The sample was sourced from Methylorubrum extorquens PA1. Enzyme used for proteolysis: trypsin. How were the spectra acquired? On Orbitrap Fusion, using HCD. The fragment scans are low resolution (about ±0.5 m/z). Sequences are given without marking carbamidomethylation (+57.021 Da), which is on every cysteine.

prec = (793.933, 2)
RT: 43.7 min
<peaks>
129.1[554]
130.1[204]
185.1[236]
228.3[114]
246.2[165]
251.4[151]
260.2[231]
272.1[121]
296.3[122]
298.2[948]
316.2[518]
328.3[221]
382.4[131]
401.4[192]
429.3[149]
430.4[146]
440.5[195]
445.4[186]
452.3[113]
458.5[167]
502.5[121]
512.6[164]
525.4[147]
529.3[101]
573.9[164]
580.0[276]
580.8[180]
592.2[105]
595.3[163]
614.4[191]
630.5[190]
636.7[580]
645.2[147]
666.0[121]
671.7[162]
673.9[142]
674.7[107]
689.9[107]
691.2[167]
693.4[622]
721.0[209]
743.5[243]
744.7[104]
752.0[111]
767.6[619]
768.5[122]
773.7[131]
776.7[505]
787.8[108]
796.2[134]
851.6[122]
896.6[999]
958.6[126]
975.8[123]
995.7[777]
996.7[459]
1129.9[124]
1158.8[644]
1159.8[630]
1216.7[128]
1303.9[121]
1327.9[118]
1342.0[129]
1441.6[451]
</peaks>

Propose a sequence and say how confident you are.
* TTLLYVEHANGQIK (99%)

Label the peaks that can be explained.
[(129.1, "y1-H2O"), (185.1, "b2-H2O"), (260.2, "y2"), (298.2, "b3-H2O"), (316.2, "b3"), (401.4, "a4"), (429.3, "b4"), (445.4, "y4"), (580.0, "y10 2+"), (630.5, "y6"), (636.7, "y11 2+"), (743.5, "y13 2+"), (767.6, "y7"), (768.5, "y7 iso1"), (896.6, "y8"), (995.7, "y9"), (996.7, "y9 iso1"), (1158.8, "y10"), (1327.9, "b12")]

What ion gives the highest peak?
m/z 896.6 is y8: the last 8 residues (EHANGQIK), charge 1+.

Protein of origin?
Electron transfer flavoprotein subunit alpha (KEC54_08895, A0AAX3WJC6), residues 2 to 15; number of other genes with the same peptide: 2.